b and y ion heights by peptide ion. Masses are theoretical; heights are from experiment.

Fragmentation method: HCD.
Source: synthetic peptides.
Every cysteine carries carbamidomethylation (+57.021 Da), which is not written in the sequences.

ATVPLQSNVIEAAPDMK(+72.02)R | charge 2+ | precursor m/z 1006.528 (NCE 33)
173.092	8.4 b2
175.119	50.4 y1
369.213	8.6 b4
506.276	52.0 y3
718.355	85.8 y5
789.392	42.9 y6
860.429	58.4 y7
989.472	55.7 y8
1102.556	100.0 y9
1201.625	25.6 y10
1315.667	24.0 y11
1402.699	50.5 y12
1530.758	9.1 y13

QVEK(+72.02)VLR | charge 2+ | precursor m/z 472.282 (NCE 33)
175.119	59.3 y1
228.134	4.4 b2
279.150	0.7 b4²⁺
288.203	37.0 y2
294.197	3.4 y4²⁺
357.177	4.4 b3
358.719	1.1 y5²⁺
387.271	54.6 y3
557.293	1.1 b4
587.388	40.0 y4
716.430	100.0 y5
815.499	14.4 y6

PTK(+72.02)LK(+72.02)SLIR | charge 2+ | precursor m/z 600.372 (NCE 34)
175.119	91.7 y1
199.108	16.6 b2
288.203	15.6 y2
399.224	15.5 b3
400.232	9.3 b6²⁺
401.287	7.5 y3
488.319	40.1 y4
501.321	7.6 y7²⁺
512.308	9.5 b4
551.845	8.8 y8²⁺
688.435	70.8 y5
799.456	6.1 b6
801.519	100.0 y6
1001.635	90.7 y7
1102.683	83.1 y8

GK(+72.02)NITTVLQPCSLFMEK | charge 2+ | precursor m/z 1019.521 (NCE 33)
147.113	48.8 y1
258.145	100.0 b2
372.188	75.4 b3
407.196	28.5 y3
485.272	23.7 b4
554.264	39.0 y4
586.320	11.7 b5
667.348	13.1 y5
754.380	14.0 y6
833.931	27.9 y14²⁺
1666.854	44.4 y14

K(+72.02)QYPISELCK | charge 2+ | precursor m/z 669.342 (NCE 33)
147.113	20.4 y1
307.143	5.0 y2
329.182	100.0 b2
492.245	40.2 b3
549.270	40.2 y4
1031.541	2.7 b8

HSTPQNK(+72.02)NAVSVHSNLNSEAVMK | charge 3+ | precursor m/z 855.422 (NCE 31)
147.113	61.8 y1
212.103	1.4 b4²⁺
225.098	100.0 b2
276.132	3.2 b5²⁺
278.153	45.9 y2
326.146	21.0 b3
333.154	5.2 b6²⁺
377.222	6.5 y3
433.212	4.7 b7²⁺
448.259	6.5 y4
490.233	6.1 b8²⁺
525.752	9.1 b9²⁺
551.257	17.8 b5
577.301	2.0 y5
615.301	20.8 y11²⁺
618.802	8.0 b11²⁺
664.333	5.1 y6
664.835	7.2 y12²⁺
665.300	32.0 b6
736.866	4.8 b13²⁺
757.885	6.1 y14²⁺
778.376	9.5 y7
780.382	13.7 b14²⁺
793.404	3.0 y15²⁺
850.425	14.2 y16²⁺
865.416	7.5 b7
891.460	7.1 y8
893.945	4.2 b16²⁺
950.967	19.2 b17²⁺
979.459	15.6 b8
1005.503	20.3 y9
1007.505	1.2 y18²⁺
1050.496	25.0 b9
1059.004	10.1 b19²⁺
1071.534	1.7 y19²⁺
1092.535	30.3 y10
1094.522	32.6 b20²⁺
1120.060	20.0 y20²⁺
1144.057	12.3 b21²⁺
1149.565	6.5 b10
1170.584	13.6 y21²⁺
1209.577	22.6 b22²⁺
1214.100	3.2 y22²⁺
1229.594	36.8 y11
1236.597	8.4 b11
1328.663	5.0 y12
1335.665	17.7 b12
1415.695	13.7 y13
1585.800	3.4 y15
1699.843	4.2 y16

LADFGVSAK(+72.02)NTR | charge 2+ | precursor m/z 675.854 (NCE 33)
175.119	19.0 y1
185.128	35.9 b2
276.167	6.1 y2
300.155	63.4 b3
374.701	1.8 y6²⁺
390.210	13.2 y3
504.245	4.8 b5
590.326	13.0 y4
603.314	2.4 b6
661.363	21.7 y5
748.395	100.0 y6
847.463	25.2 y7
904.485	58.4 y8
1051.553	15.7 y9
1166.580	11.0 y10

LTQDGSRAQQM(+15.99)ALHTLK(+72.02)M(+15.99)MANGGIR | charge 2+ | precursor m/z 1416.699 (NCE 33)
175.119	100.0 y1
215.139	29.5 b2
288.203	42.4 y2
1416.690	82.4 b13
1416.709	82.4 y12

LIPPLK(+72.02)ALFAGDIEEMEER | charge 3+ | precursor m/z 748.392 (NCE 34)
175.119	39.8 y1
217.106	9.4 y3²⁺
227.175	18.2 b2
304.162	33.9 y2
433.204	17.9 y3
564.245	36.2 y4
693.287	66.5 y5
805.518	22.8 b7
822.330	100.0 y6
918.602	18.7 b8
935.414	41.7 y7
1009.001	31.7 y17²⁺
1050.441	20.5 y8
1065.671	7.0 b9
1107.462	73.5 y9
1136.708	7.1 b10
1178.499	35.4 y10
1325.568	23.4 y11
1438.652	10.8 y12
1509.689	12.5 y13

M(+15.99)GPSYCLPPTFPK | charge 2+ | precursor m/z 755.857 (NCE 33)
147.113	12.9 y1
205.064	8.0 b2
244.166	31.2 y2
302.117	3.5 b3
389.149	3.1 b4
391.234	9.7 y3
492.282	1.8 y4
552.212	2.1 b5
561.786	4.3 y9²⁺
589.334	9.6 y5
682.339	6.8 y12²⁺
686.387	100.0 y6
799.471	12.4 y7
1363.672	6.8 y12

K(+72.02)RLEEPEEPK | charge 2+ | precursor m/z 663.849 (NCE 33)
147.113	11.9 y1
244.166	86.4 y2
357.224	2.3 b2
364.701	1.8 b5²⁺
373.208	3.3 y3
413.227	3.4 b6²⁺
470.309	1.1 b3
477.748	2.7 b7²⁺
502.251	0.9 y4
542.269	1.9 b8²⁺
590.796	0.2 b9²⁺
599.304	11.1 y5
599.351	5.4 b4
728.394	34.1 b5
825.446	1.7 b6
857.389	0.7 y7
954.489	37.0 b7
970.473	2.7 y8
1083.532	100.0 b8

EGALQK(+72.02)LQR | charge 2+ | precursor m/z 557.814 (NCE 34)
175.119	42.1 y1
187.071	3.1 b2
258.108	6.4 b3
303.178	14.6 y2
371.193	4.6 b4
416.262	32.3 y3
616.378	100.0 y4
940.510	3.8 b8

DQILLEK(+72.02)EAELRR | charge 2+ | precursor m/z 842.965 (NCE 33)
175.119	57.0 y1
244.093	100.0 b2
331.220	2.7 y2
357.177	64.1 b3
444.304	15.7 y3
470.261	23.6 b4
487.275	19.6 y7²⁺
551.796	3.6 y8²⁺
583.345	6.1 b5
608.338	5.3 y9²⁺
644.384	13.0 y5
664.880	13.0 y10²⁺
712.388	6.9 b6
721.422	10.5 y11²⁺
773.426	6.1 y6
785.452	81.5 y12²⁺
973.543	11.7 y7
1041.546	8.2 b8
1102.585	12.7 y8
1215.669	11.9 y9
1328.753	9.3 y10
1510.811	11.1 b12

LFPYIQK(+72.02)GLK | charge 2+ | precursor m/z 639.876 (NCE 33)
147.113	12.3 y1
260.197	2.0 y2
261.160	33.2 b2
317.218	9.4 y3
461.274	2.7 y7²⁺
509.800	100.0 y8²⁺
517.334	22.4 y4
583.334	6.1 y9²⁺
645.393	23.0 y5
758.477	72.3 y6
921.540	58.5 y7
1018.593	99.3 y8
1132.640	2.7 b9